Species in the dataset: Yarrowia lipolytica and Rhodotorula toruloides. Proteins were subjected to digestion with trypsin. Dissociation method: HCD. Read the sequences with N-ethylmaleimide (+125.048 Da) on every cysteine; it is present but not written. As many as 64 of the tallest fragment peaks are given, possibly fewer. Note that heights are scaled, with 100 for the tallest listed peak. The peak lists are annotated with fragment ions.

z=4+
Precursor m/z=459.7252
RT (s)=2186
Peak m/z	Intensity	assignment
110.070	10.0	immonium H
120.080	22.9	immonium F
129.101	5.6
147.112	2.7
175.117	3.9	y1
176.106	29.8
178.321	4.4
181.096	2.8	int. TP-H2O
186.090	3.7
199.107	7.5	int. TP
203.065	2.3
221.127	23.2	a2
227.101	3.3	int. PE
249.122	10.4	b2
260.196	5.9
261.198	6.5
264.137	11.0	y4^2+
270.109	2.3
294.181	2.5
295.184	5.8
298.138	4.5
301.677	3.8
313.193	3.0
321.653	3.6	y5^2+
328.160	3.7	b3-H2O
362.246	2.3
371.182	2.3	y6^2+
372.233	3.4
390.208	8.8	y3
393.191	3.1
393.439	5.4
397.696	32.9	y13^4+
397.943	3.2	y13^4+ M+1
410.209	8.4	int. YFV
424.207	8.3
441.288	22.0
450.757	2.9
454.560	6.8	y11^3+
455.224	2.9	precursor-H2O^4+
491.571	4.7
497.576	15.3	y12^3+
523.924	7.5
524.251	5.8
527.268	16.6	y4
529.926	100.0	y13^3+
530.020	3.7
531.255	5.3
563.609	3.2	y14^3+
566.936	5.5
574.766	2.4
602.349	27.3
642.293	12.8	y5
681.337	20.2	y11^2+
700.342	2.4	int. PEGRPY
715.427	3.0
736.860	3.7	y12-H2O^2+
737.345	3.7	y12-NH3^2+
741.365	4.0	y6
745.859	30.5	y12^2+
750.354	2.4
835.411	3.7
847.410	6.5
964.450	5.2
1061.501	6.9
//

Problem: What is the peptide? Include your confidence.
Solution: FTPEGRPYFVDHNTR
Reliability: almost certain